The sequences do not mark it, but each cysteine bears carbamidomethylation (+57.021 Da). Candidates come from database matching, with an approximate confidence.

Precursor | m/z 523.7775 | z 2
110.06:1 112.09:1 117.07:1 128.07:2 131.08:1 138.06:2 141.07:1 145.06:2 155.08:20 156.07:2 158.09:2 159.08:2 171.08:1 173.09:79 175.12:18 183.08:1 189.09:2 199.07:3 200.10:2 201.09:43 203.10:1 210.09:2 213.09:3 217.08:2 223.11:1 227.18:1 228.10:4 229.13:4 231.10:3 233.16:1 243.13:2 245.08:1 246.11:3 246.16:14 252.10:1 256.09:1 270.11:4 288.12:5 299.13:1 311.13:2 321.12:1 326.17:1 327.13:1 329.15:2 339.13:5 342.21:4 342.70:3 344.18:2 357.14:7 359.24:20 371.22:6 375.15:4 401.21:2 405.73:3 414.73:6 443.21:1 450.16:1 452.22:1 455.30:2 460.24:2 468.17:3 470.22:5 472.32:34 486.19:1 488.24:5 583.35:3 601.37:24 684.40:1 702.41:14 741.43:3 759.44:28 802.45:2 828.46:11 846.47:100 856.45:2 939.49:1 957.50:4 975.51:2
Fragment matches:
| m/z | ion |
|---|---|
| 175.12 | y1 +R |
| 246.16 | y2 +A |
| 359.24 | y3 +L |
| 472.32 | y4 +L |
| 601.37 | y5 +E |
| 702.41 | y6 +T |
| 759.44 | y7 +G |
| 846.47 | y8 +S |
| 975.51 | y9 +E |
| 201.09 | b2 +AE |
| 288.12 | b3 +S |
| 158.09 | y1-NH3 |
| 229.13 | y2-NH3 |
| 342.21 | y3-NH3 |
| 455.30 | y4-NH3 |
| 583.35 | y5-H2O |
| 684.40 | y6-H2O |
| 342.70 | y6-H2O^2 |
| 741.43 | y7-H2O |
| 371.22 | y7-H2O^2 |
| 828.46 | y8-H2O |
| 414.73 | y8-H2O^2 |
| 957.50 | y9-H2O |
| 183.08 | b2-H2O |
| 270.11 | b3-H2O |
| 327.13 | b4-H2O |
| 173.09 | a2 |
| 117.07 | internal SG-CO |
| 131.08 | internal GT-CO |
| 141.07 | internal GT-H2O |
| 145.06 | internal SG |
| 159.08 | internal GT |
| 189.09 | internal ES-CO |
| 199.07 | internal ES-H2O |
| 203.10 | internal TE-CO |
| 213.09 | internal TE-H2O |
| 217.08 | internal ES |
| 227.18 | internal LL |
| 231.10 | internal TE |
| 243.13 | internal EL |
| 326.17 | internal TEL-H2O |
| 344.18 | internal TEL |
| 375.15 | internal ESGT |
| 401.21 | internal GTEL |
| 112.09 | R-NH3 immonium |
Peptide: AESGTELLAR (99%)
Modifications: none
Theoretical neutral mass: 1045.5404 Da
Bonds covered: 9 of 9
Measured neutral mass: 1045.540 Da

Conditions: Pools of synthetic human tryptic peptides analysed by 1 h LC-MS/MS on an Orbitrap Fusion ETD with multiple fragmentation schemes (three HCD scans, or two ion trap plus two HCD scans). The sample: run type: standard. These are HCD spectra. Origin: chemical peptide synthesis.